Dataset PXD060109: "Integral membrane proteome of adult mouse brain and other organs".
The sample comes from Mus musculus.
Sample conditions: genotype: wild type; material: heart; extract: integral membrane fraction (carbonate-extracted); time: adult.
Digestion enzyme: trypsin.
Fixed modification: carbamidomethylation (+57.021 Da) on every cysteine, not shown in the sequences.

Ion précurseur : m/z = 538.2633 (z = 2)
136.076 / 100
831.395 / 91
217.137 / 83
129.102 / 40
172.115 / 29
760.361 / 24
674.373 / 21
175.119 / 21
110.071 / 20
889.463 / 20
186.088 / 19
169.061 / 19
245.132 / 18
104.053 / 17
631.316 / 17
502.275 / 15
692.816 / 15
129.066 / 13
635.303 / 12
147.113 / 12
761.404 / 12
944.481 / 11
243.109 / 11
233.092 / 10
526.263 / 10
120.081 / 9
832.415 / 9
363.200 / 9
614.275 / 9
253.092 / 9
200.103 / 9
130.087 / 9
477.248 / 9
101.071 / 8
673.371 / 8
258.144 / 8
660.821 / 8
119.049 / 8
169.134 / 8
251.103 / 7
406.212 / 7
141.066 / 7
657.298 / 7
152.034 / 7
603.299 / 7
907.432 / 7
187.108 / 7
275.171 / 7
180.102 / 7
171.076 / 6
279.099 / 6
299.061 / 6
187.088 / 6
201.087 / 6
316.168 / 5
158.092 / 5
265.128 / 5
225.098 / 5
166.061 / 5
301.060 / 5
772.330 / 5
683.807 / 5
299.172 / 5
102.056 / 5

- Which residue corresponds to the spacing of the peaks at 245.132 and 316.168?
  The spacing comes out at 71.036. That corresponds to alanine (A), residue mass 71.037.

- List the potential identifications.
  MIAEEAQQR - 99%

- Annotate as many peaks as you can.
  101.071 → immonium Q
102.056 → immonium E
104.053 → immonium M
158.092 → y1-NH3
175.119 → y1
217.137 → a2
245.132 → b2
316.168 → b3
502.275 → y4
631.316 → y5
760.361 → y6
831.395 → y7
944.481 → y8
Further peaks fit a co-eluting peptide: GQGASPVAMQK, 2+, precursor 537.27. Ions: y1 147.113, b2 186.088, b3 243.109, y2 275.171, y3 406.212, y4 477.248, y6 673.371